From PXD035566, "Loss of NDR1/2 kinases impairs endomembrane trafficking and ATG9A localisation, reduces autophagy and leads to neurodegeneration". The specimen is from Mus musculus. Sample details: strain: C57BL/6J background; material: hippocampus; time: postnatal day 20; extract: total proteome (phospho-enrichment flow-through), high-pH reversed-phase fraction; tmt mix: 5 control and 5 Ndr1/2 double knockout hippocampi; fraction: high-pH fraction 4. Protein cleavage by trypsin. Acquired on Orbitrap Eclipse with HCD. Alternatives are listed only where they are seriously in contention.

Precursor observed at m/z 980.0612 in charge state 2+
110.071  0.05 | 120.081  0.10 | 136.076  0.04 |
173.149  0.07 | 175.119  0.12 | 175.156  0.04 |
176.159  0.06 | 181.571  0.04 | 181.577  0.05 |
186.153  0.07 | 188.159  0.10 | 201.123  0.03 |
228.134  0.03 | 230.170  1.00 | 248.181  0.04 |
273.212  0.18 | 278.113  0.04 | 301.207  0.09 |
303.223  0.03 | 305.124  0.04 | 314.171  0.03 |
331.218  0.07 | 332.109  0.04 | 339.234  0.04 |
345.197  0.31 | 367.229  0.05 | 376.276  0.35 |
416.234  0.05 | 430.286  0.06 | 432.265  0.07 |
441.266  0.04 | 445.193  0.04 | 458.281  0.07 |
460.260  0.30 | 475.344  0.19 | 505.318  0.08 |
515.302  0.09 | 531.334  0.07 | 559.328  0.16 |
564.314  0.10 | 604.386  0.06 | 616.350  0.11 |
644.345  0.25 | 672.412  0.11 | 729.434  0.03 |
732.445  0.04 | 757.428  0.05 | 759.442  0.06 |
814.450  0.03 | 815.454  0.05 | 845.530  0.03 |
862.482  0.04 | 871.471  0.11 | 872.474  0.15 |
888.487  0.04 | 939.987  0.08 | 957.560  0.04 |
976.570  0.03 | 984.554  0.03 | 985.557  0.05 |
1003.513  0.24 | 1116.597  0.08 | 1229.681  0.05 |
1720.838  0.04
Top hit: (+229.16)-DLGEIGGIIGTNDVK(+229.16)
Match confidence: confident, 99%
PTMs: a TMT 6/10/11-plex tag on the N-terminus and a TMT 6/10/11-plex tag on K15 | Chemical formula: C80[13C]8H149N19[15N]2O28 | Precursor mass error: -0.6 ppm | Bond coverage: 11 of 14 | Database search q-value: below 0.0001 | Precursor neutral mass: 1958.108 Da
Fragment matches: y1 at 376.28, y2 at 475.34, y6 at 862.48, b1 at 345.20, b2 at 458.28, b3 at 515.30, b4 at 644.35, b5 at 757.43, b6 at 814.45, b7 at 871.47, b8 at 984.55, y7-H2O at 957.56, a2 at 430.29, a4 at 616.35, a5 at 729.43, int. IGG at 228.13, whole tag at 230.17